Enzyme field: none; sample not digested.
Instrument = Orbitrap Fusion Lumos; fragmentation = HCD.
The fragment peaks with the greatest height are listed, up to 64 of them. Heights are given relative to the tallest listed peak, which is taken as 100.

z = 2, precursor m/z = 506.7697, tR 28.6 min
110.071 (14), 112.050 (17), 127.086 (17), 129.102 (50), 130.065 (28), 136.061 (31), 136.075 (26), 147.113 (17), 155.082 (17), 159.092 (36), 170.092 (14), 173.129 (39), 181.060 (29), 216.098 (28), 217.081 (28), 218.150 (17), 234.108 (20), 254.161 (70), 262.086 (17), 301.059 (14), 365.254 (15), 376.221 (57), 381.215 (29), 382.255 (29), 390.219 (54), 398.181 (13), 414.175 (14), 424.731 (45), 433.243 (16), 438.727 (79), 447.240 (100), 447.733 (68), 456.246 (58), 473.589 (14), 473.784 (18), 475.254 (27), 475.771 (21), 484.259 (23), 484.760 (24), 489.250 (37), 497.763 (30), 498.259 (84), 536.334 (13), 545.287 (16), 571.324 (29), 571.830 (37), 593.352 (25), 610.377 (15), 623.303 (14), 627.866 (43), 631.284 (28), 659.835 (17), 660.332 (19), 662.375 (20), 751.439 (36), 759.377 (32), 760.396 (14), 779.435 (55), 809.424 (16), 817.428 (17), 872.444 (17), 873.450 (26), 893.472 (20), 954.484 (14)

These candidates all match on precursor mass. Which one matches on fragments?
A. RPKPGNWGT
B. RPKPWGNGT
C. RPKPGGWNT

C, that is, RPKPGGWNT.

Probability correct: 99%
Ions assigned: 159.092 = W immonium, 216.098 = y2-H2O, 217.081 = y2-NH3, 234.108 = y2, 254.161 = b2, 381.215 = b7-H2O^2, 382.255 = b3, 390.219 = b7^2, 398.181 = internal PGGW, 438.727 = b8-NH3^2, 447.240 = b8^2, 497.763 = prec-H2O^2, 498.259 = prec-NH3^2, 536.334 = b5, 593.352 = b6, 631.284 = y6, 751.439 = a7, 759.377 = y7, 779.435 = b7, 893.472 = b8